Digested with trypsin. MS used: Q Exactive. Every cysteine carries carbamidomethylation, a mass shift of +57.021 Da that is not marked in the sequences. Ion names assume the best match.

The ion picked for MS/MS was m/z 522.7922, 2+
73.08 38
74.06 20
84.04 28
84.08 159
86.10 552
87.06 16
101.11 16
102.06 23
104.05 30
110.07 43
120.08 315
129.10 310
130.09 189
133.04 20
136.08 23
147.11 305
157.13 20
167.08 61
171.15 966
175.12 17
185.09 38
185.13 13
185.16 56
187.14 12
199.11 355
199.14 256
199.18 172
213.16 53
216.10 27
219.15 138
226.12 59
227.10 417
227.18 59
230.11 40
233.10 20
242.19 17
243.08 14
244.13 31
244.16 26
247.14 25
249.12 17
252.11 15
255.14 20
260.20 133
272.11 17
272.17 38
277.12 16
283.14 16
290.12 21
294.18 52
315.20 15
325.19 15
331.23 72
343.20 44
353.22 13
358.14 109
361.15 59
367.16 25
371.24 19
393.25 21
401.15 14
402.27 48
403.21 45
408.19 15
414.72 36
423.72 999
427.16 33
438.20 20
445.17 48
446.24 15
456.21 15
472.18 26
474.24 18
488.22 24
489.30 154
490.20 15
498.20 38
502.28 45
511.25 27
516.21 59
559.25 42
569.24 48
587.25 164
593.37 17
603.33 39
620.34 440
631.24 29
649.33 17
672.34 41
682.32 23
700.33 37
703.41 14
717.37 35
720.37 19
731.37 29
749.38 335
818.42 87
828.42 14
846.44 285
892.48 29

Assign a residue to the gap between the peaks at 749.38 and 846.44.
Gap: 97.06 | Match: proline (P) | Residue mass: 97.05

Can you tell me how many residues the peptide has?
The peptide has 10 residues.

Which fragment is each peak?
* 147.11 = y1
* 260.20 = y2
* 331.23 = y3
* 402.27 = y4
* 489.30 = y5
* 620.34 = y6
* 749.38 = y7
* 846.44 = y8
* 423.72 = y8++
* 199.14 = b2
* 129.10 = y1-H2O
* 130.09 = y1-NH3
* 242.19 = y2-H2O
* 731.37 = y7-H2O
* 828.42 = y8-H2O
* 414.72 = y8-H2O++
* 171.15 = a2
* 157.13 = internal AL-CO
* 185.13 = internal AL
* 199.11 = internal PE-CO
* 227.10 = internal PE
* 230.11 = internal SAA
* 272.11 = internal MSA-H2O
* 290.12 = internal MSA
* 343.20 = internal SAAL
* 358.14 = internal PEM
* 361.15 = internal MSAA
* 445.17 = internal PEMS
* 516.21 = internal PEMSA
* 587.25 = internal PEMSAA
* 84.04 = E-H2O immonium
* 84.08 = K-NH3 immonium
* 86.10 = L/I immonium
* 101.11 = K immonium
* 102.06 = E immonium
* 104.05 = M immonium

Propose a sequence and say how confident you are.
VVPEMSAALK, 99%

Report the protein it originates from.
Electron transfer flavoprotein subunit alpha (etfa, A0A8C4FC33), residues 323 to 332.

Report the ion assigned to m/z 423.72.
m/z 423.72 represents y8++, namely the last 8 residues (PEMSAALK), charge 2+.

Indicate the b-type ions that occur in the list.
b2.

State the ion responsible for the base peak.
The peak at m/z 423.72 comes from y8++, that is, the last 8 residues (PEMSAALK), charge 2+.